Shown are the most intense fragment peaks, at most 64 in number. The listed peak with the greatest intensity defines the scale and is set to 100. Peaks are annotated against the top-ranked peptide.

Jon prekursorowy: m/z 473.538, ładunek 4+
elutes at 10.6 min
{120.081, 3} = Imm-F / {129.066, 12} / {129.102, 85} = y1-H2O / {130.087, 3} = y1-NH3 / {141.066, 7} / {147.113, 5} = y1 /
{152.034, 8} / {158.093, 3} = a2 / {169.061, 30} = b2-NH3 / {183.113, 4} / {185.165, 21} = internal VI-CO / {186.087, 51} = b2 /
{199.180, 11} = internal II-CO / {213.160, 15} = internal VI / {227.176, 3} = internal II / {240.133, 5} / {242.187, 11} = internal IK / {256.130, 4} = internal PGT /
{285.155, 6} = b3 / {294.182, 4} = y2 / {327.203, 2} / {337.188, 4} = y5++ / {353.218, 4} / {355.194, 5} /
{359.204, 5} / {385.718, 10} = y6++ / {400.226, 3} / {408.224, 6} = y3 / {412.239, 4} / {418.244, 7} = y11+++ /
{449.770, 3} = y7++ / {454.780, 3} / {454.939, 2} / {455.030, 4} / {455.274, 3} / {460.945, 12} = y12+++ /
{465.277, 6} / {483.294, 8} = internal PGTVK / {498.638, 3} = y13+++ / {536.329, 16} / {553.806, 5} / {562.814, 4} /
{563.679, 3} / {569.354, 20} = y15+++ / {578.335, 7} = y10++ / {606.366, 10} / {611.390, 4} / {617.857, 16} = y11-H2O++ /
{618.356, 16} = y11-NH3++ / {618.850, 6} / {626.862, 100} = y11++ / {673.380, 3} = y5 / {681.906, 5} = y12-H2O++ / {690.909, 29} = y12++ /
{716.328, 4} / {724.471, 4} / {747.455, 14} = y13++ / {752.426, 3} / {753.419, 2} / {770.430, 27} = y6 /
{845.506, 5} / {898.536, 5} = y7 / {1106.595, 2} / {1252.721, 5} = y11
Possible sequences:
* GQVIIKPGTVKPHKNFK: secure
Theoretical neutral mass: 1890.1203 Da
Intensity explained: 79%
Bonds covered: 12 of 16
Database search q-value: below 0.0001
From protein: Elongation factor Tu (tuf, B2UQY9)
Observed mass: 1890.123 Da
Residues the ladder does not order: G1-Q2, G8-V10, H13-K14

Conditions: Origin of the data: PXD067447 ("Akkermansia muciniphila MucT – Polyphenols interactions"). Sampled organism(s): Akkermansia muciniphila ATCC BAA-835. The protein sample was treated with trypsin for digestion. Fragmentation: HCD; instrument: Orbitrap Exploris 480.